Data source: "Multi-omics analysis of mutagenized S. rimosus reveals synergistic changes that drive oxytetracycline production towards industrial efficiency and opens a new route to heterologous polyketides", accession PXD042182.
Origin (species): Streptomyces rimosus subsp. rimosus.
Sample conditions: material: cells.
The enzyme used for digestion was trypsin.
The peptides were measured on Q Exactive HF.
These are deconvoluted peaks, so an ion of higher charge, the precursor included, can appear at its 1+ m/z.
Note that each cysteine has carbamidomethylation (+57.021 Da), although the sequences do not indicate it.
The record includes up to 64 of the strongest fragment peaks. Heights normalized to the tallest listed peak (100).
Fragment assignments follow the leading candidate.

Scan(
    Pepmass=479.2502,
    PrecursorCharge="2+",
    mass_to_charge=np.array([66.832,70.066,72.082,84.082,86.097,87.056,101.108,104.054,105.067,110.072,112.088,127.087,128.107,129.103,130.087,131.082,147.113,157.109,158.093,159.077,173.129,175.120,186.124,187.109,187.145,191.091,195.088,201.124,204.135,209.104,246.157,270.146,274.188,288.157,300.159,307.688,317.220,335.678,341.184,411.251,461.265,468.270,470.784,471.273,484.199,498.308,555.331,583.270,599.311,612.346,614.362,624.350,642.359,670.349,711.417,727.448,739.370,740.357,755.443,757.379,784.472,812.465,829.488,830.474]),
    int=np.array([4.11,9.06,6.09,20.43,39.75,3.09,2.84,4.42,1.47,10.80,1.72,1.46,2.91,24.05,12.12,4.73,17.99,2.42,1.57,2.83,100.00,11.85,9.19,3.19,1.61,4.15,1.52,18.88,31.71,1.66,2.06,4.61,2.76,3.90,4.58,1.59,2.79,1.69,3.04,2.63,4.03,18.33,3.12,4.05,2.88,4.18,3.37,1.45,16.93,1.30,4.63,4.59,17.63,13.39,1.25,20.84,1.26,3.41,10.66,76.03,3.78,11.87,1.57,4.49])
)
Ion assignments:
- 173.129: a2
- 757.379: y7
- 86.097: imm. L/I
- 201.124: b2
- 468.270: y4
- 599.311: y5
- 670.349: y6
- 175.120: y1
- 110.072: imm. H
- 72.082: imm. V
- 131.082: internal-SA-CO
- 270.146: b3-H2O
- 300.159: y5 2+
- 104.054: imm. M
- 288.157: b3
- 740.357: y7-NH3
- 341.184: b4-H2O
- 159.077: internal-SA
- 274.188: y2
- 411.251: y3
- 157.109: y1-H2O
- 112.088: imm. R-NH3
- 335.678: y6 2+
- 158.093: y1-NH3
- 195.088: internal-GH
- 739.370: y7-H2O
Candidate: SISAMGHVR
ID confidence: firm
Modified residues: none
Theoretical neutral mass: 956.4862 Da
Matched intensity: 58%
Bond coverage: 7 of 8
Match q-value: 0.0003
From protein: Vitamin B12-dependent ribonucleotide reductase (nrdJ, A0ABY3YX39)
Residues: 643-651
Species: Streptomyces rimosus
Residues the ladder does not order: S1-I2